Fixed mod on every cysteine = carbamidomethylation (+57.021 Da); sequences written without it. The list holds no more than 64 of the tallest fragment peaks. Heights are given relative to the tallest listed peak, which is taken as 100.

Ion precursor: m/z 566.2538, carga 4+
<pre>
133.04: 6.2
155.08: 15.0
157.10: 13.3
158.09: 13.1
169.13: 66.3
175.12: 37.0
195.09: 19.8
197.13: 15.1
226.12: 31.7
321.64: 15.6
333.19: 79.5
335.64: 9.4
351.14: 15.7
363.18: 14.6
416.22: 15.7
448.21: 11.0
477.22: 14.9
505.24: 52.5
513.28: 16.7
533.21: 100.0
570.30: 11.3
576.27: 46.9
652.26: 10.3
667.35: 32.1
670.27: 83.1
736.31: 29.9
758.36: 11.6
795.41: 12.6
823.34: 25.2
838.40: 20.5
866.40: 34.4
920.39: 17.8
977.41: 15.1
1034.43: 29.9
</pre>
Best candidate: RTCDHPVPQHGGPSCAGDASR
Assignment confidence: confident
Molecular formula: C89H140N34O32S2
Bonds covered: 13 of 20
Source protein: Complement factor properdin (CFP, F6SP74)
Position in protein: 281-301
Species: Equus caballus
Interpreted peaks: 175.12 -> y1, 333.19 -> y3, 448.21 -> y4, 505.24 -> y5, 576.27 -> y6, 736.31 -> y7, 823.34 -> y8, 920.39 -> y9, 977.41 -> y10, 1034.43 -> y11, 533.21 -> b4, 670.27 -> b5, 335.64 -> b5^2+, 866.40 -> b7, 158.09 -> y1-NH3, 652.26 -> b5-H2O, 838.40 -> a7, 155.08 -> GP internal, 169.13 -> PV-CO internal, 195.09 -> HG internal, 197.13 -> PV internal, 226.12 -> PQ internal, 363.18 -> PQH internal, 477.22 -> PQHGG internal, 133.04 -> imm C(cam)

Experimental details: Taxon: Equus caballus. Conditions of this sample: material: synovial fluid; health: osteoarthritis; extract: ProteoMiner low-abundance protein enrichment, on-bead tryptic digest. The peptides result from digestion with trypsin. The mass spectrometer used for acquisition was Q Exactive.